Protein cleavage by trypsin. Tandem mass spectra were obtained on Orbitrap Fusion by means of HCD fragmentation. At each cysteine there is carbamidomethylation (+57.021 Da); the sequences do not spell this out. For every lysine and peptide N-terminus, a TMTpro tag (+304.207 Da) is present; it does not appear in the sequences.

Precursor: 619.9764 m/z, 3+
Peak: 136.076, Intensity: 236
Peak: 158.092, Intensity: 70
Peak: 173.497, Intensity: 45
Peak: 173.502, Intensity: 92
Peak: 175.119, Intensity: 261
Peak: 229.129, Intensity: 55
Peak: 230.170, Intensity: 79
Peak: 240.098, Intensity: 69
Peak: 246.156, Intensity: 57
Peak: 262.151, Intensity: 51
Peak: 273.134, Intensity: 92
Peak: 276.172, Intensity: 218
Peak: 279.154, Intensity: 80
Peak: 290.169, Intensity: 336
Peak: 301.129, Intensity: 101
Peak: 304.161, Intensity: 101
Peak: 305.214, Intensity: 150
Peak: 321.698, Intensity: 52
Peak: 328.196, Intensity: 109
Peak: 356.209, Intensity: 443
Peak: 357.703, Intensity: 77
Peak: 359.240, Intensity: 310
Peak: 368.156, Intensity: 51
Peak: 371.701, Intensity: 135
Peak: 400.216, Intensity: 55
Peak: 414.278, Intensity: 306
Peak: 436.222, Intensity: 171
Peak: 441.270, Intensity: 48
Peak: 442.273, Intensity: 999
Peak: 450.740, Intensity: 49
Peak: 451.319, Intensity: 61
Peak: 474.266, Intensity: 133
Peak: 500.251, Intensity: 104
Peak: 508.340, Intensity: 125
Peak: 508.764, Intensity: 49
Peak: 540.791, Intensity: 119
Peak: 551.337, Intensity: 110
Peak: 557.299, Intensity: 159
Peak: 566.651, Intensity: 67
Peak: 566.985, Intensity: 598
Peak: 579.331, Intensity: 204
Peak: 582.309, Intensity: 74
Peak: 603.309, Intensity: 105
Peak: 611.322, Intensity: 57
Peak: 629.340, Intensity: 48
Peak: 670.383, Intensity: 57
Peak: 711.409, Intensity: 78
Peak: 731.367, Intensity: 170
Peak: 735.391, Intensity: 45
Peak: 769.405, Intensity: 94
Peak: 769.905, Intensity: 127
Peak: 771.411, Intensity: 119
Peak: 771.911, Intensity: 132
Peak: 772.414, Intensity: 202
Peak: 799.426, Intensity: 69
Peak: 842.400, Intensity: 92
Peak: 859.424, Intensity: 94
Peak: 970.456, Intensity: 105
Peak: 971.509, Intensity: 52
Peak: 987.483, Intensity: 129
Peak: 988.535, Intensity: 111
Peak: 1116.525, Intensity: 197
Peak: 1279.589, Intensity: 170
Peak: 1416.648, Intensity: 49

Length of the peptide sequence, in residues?
The peptide has 12 residues.

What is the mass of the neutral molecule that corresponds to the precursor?
1856.907 Da, obtained as 3 × (m/z − 1.00728).

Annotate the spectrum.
{"175.119": "y1 +R", "246.156": "y2 +A", "359.240": "y3 +L", "474.266": "y4 +D", "603.309": "y5 +E", "731.367": "y6 +Q", "859.424": "y7 +Q", "987.483": "y8 +Q", "1116.525": "y9 +E", "1279.589": "y10 +Y", "1416.648": "y11 +H", "442.273": "b1 +H", "579.331": "b2 +H", "290.169": "b2++", "371.701": "b3++ +Y", "436.222": "b4++ +E", "500.251": "b5++ +Q", "842.400": "b11++", "158.092": "y1-NH3", "229.129": "y2-NH3", "970.456": "y8-NH3", "414.278": "a1", "551.337": "a2", "273.134": "internal HY-CO", "301.129": "internal HY", "136.076": "imm(Y)", "305.214": "intact tag"}

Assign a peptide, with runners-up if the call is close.
HHYEQQQEDLAR
Chance of being right: 0.99

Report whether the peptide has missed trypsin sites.
None.

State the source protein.
Chromodomain-helicase-DNA-binding protein 5 (Chd5, D3ZD32), residues 1324 to 1335; the same sequence is also encoded elsewhere (other genes: 5).

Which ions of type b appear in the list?
b1, b2, b3, b4, b5 and b11.

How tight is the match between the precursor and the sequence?
The calculated m/z comes out at 619.9769, for an error of -0.9 ppm.